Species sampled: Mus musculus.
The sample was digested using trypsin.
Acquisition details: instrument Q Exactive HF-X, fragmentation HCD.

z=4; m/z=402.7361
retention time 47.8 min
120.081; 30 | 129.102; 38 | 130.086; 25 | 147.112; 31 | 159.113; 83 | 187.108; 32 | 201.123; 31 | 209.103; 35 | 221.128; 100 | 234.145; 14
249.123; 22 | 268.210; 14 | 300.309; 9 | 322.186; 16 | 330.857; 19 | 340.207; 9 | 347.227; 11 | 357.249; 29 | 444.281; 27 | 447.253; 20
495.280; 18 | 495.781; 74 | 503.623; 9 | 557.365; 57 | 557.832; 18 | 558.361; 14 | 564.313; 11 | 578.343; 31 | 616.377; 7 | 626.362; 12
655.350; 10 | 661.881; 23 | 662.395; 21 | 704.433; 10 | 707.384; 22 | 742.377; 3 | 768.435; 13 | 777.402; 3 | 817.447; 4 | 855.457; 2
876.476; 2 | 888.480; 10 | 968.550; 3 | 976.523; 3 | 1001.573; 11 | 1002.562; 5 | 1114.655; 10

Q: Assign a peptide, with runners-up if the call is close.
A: VSVAHLLAARQDLSK (firm, 99%)

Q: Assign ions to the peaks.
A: 129.10 y(1)-H2O; 130.09 y(1)-NH3; 147.11 y(1); 159.11 a(2); 187.11 b(2); 234.15 y(2); 322.19 internal-AHL; 340.21 b(10)^3; 347.23 y(3); 503.62 y(14)^3; 557.83 y(10)^2; 626.36 y(11)^2; 661.88 y(12)^2; 817.45 y(7); 888.48 y(8); 1001.57 y(9); 1114.66 y(10)